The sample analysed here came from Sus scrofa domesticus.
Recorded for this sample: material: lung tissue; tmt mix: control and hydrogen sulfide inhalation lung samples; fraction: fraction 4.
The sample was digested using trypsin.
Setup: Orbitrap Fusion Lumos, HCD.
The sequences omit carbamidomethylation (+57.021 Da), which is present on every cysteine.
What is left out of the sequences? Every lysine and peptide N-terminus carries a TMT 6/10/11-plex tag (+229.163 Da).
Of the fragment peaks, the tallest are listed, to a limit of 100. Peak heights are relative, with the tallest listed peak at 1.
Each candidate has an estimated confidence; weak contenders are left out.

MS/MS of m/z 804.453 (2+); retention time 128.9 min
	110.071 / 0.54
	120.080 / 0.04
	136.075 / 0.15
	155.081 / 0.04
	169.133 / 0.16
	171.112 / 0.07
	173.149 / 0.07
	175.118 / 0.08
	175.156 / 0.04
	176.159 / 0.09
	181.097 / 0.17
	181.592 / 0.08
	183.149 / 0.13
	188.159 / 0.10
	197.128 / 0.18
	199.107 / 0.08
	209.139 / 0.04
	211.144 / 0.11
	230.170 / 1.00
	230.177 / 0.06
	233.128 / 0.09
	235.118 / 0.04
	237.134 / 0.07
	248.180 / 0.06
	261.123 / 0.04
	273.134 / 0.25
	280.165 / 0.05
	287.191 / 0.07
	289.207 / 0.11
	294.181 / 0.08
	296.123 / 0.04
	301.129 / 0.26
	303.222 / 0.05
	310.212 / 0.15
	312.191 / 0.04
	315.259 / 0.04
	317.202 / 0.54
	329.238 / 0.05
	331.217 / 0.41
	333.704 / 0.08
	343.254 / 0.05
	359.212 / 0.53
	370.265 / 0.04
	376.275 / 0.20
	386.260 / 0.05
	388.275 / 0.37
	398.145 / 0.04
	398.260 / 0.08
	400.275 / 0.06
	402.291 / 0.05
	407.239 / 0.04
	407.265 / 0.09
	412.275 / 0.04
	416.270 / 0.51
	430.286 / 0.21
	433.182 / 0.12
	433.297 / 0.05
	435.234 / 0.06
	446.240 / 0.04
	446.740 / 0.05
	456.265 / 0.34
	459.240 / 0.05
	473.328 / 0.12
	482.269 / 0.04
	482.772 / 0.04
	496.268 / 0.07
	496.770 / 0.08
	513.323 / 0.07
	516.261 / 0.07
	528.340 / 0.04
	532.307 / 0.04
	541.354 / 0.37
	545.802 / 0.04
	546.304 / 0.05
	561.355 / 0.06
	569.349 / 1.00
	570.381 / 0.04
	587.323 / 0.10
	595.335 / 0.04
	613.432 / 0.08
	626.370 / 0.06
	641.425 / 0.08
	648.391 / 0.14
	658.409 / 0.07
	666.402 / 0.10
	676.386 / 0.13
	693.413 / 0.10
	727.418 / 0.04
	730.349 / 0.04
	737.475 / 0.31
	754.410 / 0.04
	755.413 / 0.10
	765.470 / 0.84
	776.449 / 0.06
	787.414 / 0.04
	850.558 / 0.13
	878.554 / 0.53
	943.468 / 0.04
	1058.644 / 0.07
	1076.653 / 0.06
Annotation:
m/z 296.123: y2
m/z 433.182: y3
m/z 730.349: y6
m/z 359.212: b1
m/z 456.265: b2
m/z 569.349: b3
m/z 666.402: b4
m/z 765.470: b5
m/z 878.554: b6
m/z 1076.653: b8
m/z 648.391: b4-H2O
m/z 1058.644: b8-H2O
m/z 331.217: a1
m/z 541.354: a3
m/z 737.475: a5
m/z 850.558: a6
m/z 294.181: internal LPT-H2O
m/z 310.212: internal IPV
m/z 312.191: internal LPT
m/z 407.265: internal PIPV
m/z 435.234: internal PTVH
m/z 110.071: immonium H
m/z 136.075: immonium Y
m/z 230.170: tag ion
Top hit: EPIPVLPTVHYN
Confidence: almost certain
Lower-ranked matches: none close
PTMs: only the fixed ones
Molecular formula: C73[13C]4H119N16[15N]O20
Explained intensity: 50%
Bonds covered: 9 of 11
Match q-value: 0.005
Neutral mass: 1606.891 Da
Cleavage: one end was not made by the enzyme
Order taken from the database: P7-T8, Y11-N12